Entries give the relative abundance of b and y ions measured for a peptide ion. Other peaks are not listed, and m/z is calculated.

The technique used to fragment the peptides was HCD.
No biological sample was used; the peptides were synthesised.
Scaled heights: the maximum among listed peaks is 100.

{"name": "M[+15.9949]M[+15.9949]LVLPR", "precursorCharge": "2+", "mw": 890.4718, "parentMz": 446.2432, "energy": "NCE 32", "masses": [175.1190,272.1717,295.0781,372.7255,385.2558,408.1621,484.3242,507.2306,597.4083,744.4437], "heights": [18,41,38,13,54,14,100,5,99,9], "annotation": ["y1","y2","b2","y6++","y3","b3","y4","b4","y5","y6"]}

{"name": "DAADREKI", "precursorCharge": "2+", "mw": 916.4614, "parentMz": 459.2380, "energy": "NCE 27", "masses": [132.1019,187.0713,258.1085,260.1969,366.2060,393.6907,401.7245,545.3406,658.2791,660.3675,731.4046,786.3741], "heights": [24,70,11,11,30,6,51,14,13,37,100,41], "annotation": ["y1","b2","b3","y2","y6++","b7++","y7++","y4","b6","y5","y6","b7"]}

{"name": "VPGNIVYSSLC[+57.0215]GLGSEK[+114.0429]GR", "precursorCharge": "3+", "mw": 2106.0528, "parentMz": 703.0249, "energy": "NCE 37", "masses": [175.1190,197.1284,232.1404,254.1499,345.6801,368.1928,374.1908,430.7329,474.2783,481.2769,539.2589,580.3453,603.3209,639.3170,690.3529,743.4086,747.3744,830.4407,860.4584,917.4727,1030.5568,1077.5106,1190.5874,1247.6089,1277.6267,1364.6587,1527.7220], "heights": [14,7,9,1,3,8,2,1,20,31,2,16,11,1,24,6,100,2,17,52,1,30,3,2,3,3,2], "annotation": ["y1","b2","y2","b3","y5++","b4","y6++","y7++","y3","b5","y9++","b6","y4","y11++","y5","b7","y6","b8","y7","b9","b10","y9","b11","b12","y11","y12","y13"]}